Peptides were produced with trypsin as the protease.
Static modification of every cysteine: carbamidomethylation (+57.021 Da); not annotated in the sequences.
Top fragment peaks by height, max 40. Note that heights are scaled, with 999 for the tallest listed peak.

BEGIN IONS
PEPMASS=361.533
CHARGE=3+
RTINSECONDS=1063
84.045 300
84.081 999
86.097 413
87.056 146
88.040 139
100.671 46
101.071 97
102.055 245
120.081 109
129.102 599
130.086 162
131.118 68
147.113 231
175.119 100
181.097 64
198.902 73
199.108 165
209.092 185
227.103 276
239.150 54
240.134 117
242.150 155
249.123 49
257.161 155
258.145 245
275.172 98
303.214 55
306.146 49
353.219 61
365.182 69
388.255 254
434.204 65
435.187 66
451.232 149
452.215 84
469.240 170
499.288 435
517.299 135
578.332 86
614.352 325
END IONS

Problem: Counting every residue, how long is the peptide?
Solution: 9 residues long.

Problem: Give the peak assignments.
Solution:
84.045  imm. E-H2O
84.081  imm. K-NH3
86.097  imm. L/I
87.056  a1
101.071  imm. Q
102.055  imm. E
129.102  y1-H2O
130.086  y1-NH3
147.113  y1
257.161  y2-H2O
258.145  y2-NH3
275.172  y2
388.255  y3
451.232  b4-H2O
452.215  b4-NH3
469.240  b4
499.288  y4-H2O
517.299  y4
614.352  y5

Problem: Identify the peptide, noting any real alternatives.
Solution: NKPEPELQK
Confidence: 95%

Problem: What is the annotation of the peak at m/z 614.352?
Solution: It is y5 at m/z 614.352: the last 5 residues (PELQK), charge 1+.

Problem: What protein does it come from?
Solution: Large ribosomal subunit protein uL29 (G4V5M1), residues 11 to 19.

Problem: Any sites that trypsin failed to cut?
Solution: The peptide contains none.

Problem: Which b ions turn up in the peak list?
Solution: b4.